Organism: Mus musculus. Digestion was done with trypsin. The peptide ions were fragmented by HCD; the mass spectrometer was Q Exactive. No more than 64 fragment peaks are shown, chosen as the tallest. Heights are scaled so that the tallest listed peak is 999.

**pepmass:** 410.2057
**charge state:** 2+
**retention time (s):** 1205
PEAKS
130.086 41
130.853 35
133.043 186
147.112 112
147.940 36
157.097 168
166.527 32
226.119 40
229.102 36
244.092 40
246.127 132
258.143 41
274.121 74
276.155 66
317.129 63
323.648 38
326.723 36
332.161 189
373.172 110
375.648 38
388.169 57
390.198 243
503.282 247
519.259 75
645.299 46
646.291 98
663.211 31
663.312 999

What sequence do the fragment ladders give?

Precursor record: m/z 410.2057 | charge 2+ | neutral mass 818.397 Da.

y series from the C-terminal end, starting value H2O + H+ (19.018):
y1 147.112: +128.094 = K
y2 276.155: +129.043 = E
y3 390.198: +114.043 = N
y4 503.282: +113.084 = L/I
y5 663.312: +160.030 = C(+57.02)
The last y ion falls 156.09 short of MH+, which corresponds to a mass that would fit R, or G + V

Series: b; read from: N-terminus; start: a proton (1.007):
b ion 157.097: +156.090 = a mass that would fit R, or G + V
b ion 317.129: +160.032 = C(+57.02)

The steps fix [156.090]C[+57.0215]LNEK, where a mass stands for residues that they leave open. Leu and Ile weigh the same, so both are written L.

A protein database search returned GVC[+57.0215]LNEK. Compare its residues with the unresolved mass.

156.090 Da is GV, whose residues add up to 156.090.
Total: 818.396 Da calculated, 818.397 Da from the precursor.

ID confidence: 99%
Assignments: 147.112 (y1); 276.155 (y2); 390.198 (y3); 503.282 (y4); 663.312 (y5); 332.161 (y5²⁺); 157.097 (b2); 317.129 (b3); 130.086 (y1-NH3); 258.143 (y2-H2O); 373.172 (y3-NH3); 645.299 (y5-H2O); 646.291 (y5-NH3); 323.648 (y5-NH3²⁺); 244.092 (int NE); 246.127 (int C[+57.0215]L-CO); 274.121 (int C[+57.0215]L); 133.043 (immonium C(cam))